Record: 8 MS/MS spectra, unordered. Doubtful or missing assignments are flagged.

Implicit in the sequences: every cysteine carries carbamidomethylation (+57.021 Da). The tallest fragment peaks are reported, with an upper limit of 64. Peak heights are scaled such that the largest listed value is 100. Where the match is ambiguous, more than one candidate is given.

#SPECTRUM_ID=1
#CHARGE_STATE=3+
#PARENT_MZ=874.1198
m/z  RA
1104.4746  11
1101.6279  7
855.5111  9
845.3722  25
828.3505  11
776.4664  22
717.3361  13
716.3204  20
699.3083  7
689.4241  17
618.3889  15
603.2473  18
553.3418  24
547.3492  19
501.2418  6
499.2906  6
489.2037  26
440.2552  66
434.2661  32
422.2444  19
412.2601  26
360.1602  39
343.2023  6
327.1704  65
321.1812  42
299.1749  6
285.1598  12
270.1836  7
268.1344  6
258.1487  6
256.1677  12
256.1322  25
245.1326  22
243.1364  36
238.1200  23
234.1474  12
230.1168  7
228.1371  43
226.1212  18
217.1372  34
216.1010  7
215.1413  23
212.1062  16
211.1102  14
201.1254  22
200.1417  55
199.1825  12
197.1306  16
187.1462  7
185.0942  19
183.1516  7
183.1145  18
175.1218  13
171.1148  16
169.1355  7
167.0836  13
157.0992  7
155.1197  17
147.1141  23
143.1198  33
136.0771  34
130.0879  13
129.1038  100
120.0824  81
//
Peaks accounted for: no assignments
Suggested sequence: not identified
Measured neutral mass: 2619.338 Da

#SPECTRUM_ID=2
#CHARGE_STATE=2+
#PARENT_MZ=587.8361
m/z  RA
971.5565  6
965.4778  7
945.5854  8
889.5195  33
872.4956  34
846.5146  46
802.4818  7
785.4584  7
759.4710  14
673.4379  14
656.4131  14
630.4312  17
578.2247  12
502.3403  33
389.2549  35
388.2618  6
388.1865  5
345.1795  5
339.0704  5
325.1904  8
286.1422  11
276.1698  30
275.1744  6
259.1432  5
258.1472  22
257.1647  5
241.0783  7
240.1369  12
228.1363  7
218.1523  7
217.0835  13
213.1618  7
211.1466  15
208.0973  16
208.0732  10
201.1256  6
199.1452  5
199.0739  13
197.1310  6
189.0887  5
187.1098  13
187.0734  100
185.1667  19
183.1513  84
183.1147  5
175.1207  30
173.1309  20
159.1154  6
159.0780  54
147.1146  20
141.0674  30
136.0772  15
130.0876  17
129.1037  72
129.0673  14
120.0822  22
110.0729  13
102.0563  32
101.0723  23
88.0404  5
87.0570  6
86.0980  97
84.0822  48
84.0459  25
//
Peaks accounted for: 175.1207 y1 +R | 276.1698 y2 +T | 389.2549 y3 +I | 502.3403 y4 +I | 630.4312 y5 +K | 846.5146 y7 +SE | 945.5854 y8 +V | 259.1432 y2-17 | 345.1795 internal SEK | 84.0459 imm(E-18) | 84.0822 imm(K-17) | 86.0980 imm(L/I) | 102.0563 imm(E)
Suggested sequence: (ac)-GEVSEKIITR as its M+1 isotope (prob. 0.99)
Calculated monoisotopic mass: 1172.6401 Da | Measured neutral mass: 1173.658 Da (M+1 peak) | Residues the ladder does not order: G1-E2, S4-E5

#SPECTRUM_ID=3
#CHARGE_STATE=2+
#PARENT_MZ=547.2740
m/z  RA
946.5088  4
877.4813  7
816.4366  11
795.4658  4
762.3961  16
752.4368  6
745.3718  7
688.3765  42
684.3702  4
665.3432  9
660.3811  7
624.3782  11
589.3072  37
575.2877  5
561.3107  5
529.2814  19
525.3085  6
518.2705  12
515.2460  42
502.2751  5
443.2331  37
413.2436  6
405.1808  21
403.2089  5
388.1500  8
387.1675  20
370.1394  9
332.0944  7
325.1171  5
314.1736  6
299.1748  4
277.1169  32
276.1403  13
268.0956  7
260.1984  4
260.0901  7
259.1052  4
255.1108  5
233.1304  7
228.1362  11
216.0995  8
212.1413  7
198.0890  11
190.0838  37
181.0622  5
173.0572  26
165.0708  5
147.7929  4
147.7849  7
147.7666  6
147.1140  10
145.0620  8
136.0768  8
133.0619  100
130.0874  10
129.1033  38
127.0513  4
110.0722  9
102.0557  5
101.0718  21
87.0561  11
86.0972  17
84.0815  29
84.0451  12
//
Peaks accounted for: 133.0619 y1 +N | 190.0838 y2 +G | 277.1169 y3 +S | 575.2877 y6 +AVQ | 276.1403 b2 +M(ox)K | 405.1808 b3 +E | 518.2705 b4 +L | 589.3072 b5 +A | 688.3765 b6 +V | 816.4366 b7 +Q | 173.0572 y2-17 | 259.1052 y3-18 | 260.0901 y3-17 | 387.1675 y4-18 | 212.1413 b2-64 | 525.3085 b5-64 | 624.3782 b6-64 | 752.4368 b7-64 | 443.2331 b8-18^2 | 561.3107 a5 | 660.3811 a6 | 127.0513 internal SG-18 | 145.0620 internal SG | 198.0890 internal QS-18 | 216.0995 internal QS | 228.1362 internal VQ | 299.1748 internal AVQ | 314.1736 internal ELA | 413.2436 internal ELAV | 84.0451 imm(E-18) | 84.0815 imm(K-17) | 86.0972 imm(L/I) | 87.0561 imm(N) | 101.0718 imm(Q) | 102.0557 imm(E)
Suggested sequence: M(ox)KELAVQSGN as its M+1 isotope (prob. 0.99)
Calculated monoisotopic mass: 1091.5281 Da | Measured neutral mass: 1092.533 Da (M+1 peak) | Residues the ladder does not order: M1-K2

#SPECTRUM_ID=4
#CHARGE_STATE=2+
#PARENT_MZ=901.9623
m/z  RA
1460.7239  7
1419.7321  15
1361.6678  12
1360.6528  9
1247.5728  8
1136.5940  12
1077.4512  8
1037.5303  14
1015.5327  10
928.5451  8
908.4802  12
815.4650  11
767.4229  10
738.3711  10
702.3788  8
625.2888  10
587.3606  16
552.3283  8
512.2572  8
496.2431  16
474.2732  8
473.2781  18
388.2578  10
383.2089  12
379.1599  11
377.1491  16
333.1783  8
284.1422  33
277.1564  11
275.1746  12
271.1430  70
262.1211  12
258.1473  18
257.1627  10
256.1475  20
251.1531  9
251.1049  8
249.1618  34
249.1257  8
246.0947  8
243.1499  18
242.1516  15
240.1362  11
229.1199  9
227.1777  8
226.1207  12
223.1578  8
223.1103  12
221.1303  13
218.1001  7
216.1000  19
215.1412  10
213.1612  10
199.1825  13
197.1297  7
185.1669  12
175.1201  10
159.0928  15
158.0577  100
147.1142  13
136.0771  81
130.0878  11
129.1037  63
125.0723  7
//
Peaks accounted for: 147.1142 y1 +K | 333.1783 y3 +GE | 496.2431 y4 +Y | 625.2888 y5 +E | 738.3711 y6 +L | 908.4802 y8 +GL | 1037.5303 y9 +E | 1136.5940 y10 +V | 1419.7321 y12 +PW | 129.1037 y1-18 | 130.0878 y1-17 | 258.1473 y2-18 | 383.2089 internal PWV | 512.2572 internal PWVE | 136.0771 imm(Y) | 159.0928 imm(W)
Suggested sequence: (ac)-N(deam)LLPWVEGLLEYGEK (prob. 0.98)
Calculated monoisotopic mass: 1801.9138 Da | Measured neutral mass: 1801.910 Da | Residues the ladder does not order: N1-L3, P4-W5, G8-L9, G13-E14

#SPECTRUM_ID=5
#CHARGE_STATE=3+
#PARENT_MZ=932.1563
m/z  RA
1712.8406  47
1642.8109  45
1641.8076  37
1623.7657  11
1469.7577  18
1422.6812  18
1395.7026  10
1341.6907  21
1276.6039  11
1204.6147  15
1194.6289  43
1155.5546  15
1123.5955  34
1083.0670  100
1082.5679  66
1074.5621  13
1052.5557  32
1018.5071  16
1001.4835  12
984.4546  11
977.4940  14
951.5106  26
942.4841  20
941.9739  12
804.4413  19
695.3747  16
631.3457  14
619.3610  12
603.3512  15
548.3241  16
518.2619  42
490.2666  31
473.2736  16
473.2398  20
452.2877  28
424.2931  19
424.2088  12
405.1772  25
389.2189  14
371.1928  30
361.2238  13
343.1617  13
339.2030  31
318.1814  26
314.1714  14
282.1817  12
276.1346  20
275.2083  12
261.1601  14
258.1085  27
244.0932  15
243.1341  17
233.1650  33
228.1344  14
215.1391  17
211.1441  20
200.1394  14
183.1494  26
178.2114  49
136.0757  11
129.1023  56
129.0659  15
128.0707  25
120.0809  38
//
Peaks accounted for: 275.2083 y2 +KK | 548.3241 y4 +CL | 619.3610 y5 +A | 804.4413 y7 +GQ | 951.5106 y8 +F | 1052.5557 y9 +T | 1123.5955 y10 +A | 1194.6289 y11 +A | 1341.6907 y12 +F | 1469.7577 y13 +Q | 1641.8076 y15 +GD | 1712.8406 y16 +A | 941.9739 y18^2 +GI | 977.4940 y19^2 +A | 1082.5679 y21^2 +PI | 261.1601 b2 +LF | 318.1814 b3 +G | 389.2189 b4 +A | 518.2619 b5 +E | 631.3457 b6 +I | 129.1023 y1-18 | 233.1650 a2 | 361.2238 a4 | 490.2666 a5 | 603.3512 a6 | 244.0932 internal AGD | 258.1085 internal GAE | 276.1346 internal FGA | 282.1817 internal PIA | 314.1714 internal AEI | 339.2030 internal PIAG | 371.1928 internal GAEI | 405.1772 internal FGAE | 452.2877 internal PIAGI | 120.0809 imm(F) | 942.4841 y18^2 iso1 | 1083.0670 y21^2 iso1 | 1642.8109 y15 iso1
Suggested sequence: LFGAEIPIAGIAGDQFAATFGQACLKK (prob. 0.99)
Calculated monoisotopic mass: 2793.4524 Da | Measured neutral mass: 2793.447 Da | Residues the ladder does not order: L1-F2, P7-I8, G10-I11, G13-D14, G21-Q22, C24-L25

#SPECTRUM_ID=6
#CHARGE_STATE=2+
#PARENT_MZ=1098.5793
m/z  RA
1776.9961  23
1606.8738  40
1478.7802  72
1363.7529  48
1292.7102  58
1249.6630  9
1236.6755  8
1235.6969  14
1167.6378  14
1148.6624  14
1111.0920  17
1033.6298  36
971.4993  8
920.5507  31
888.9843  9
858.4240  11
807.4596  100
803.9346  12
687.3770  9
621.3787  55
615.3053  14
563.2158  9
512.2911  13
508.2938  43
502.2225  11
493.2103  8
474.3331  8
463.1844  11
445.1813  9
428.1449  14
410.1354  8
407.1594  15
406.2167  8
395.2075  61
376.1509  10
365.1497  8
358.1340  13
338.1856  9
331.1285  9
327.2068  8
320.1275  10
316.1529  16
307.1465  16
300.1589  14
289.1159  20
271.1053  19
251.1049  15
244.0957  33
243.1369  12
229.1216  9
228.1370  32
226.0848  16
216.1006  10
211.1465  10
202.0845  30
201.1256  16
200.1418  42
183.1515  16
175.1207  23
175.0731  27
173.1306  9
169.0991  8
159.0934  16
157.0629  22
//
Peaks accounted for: no assignments
Suggested sequence: no peptide assigned
Measured neutral mass: 2195.144 Da

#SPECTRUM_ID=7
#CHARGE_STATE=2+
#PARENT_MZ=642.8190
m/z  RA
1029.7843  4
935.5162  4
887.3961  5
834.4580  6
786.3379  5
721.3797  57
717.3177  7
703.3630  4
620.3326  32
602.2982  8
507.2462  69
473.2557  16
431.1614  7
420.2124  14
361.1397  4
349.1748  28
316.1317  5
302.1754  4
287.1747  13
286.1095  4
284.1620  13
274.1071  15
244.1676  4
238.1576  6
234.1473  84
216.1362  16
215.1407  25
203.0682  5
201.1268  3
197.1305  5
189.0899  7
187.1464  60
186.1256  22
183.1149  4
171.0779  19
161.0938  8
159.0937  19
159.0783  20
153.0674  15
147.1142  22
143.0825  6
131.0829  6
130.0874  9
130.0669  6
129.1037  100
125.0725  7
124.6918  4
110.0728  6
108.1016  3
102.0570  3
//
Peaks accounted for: 147.1142 y1 +K | 234.1473 y2 +S | 349.1748 y3 +D | 420.2124 y4 +A | 507.2462 y5 +S | 620.3326 y6 +L | 129.1037 y1-18 | 130.0874 y1-17 | 216.1362 y2-18 | 274.1071 internal SAD | 361.1397 internal SADS | 159.0937 imm(W)
Suggested sequence: WVCFALSADSK as its M+1 isotope (prob. 0.99)
Calculated monoisotopic mass: 1282.6016 Da | Measured neutral mass: 1283.623 Da (M+1 peak) | Residues the ladder does not order: W1-A5

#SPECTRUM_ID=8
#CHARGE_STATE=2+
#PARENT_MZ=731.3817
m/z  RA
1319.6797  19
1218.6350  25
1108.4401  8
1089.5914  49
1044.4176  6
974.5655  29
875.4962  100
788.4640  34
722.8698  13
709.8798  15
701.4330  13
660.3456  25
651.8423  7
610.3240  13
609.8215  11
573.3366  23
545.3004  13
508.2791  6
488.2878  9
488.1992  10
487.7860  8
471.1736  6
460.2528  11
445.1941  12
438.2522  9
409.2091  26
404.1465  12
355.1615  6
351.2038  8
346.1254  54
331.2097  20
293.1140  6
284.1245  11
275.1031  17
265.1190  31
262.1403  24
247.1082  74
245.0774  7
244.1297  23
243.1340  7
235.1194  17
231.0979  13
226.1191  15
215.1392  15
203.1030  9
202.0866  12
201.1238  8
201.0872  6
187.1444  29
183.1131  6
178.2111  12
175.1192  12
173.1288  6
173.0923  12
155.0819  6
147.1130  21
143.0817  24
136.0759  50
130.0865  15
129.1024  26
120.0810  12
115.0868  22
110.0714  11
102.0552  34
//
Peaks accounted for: 175.1192 y1 +R | 331.2097 y3 +GV | 460.2528 y4 +E | 573.3366 y5 +L | 701.4330 y6 +K | 788.4640 y7 +S | 875.4962 y8 +S | 438.2522 y8^2 | 974.5655 y9 +V | 487.7860 y9^2 | 1089.5914 y10 +D | 545.3004 y10^2 | 1218.6350 y11 +E | 609.8215 y11^2 | 1319.6797 y12 +T | 660.3456 y12^2 | 243.1340 b2 +(ac)-VT | 215.1392 a2 | 346.1254 internal TED | 445.1941 internal TEDV | 102.0552 imm(E) | 488.2878 y9^2 iso1 | 610.3240 y11^2 iso1
Suggested sequence: (ac)-VTEDVSSKLEGVR as its M+1 isotope (prob. 0.90)
Calculated monoisotopic mass: 1459.7518 Da | Measured neutral mass: 1460.749 Da (M+1 peak) | Residues the ladder does not order: G11-V12

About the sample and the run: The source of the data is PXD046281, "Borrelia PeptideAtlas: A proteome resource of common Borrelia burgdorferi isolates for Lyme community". Sample source (organism): Borreliella burgdorferi. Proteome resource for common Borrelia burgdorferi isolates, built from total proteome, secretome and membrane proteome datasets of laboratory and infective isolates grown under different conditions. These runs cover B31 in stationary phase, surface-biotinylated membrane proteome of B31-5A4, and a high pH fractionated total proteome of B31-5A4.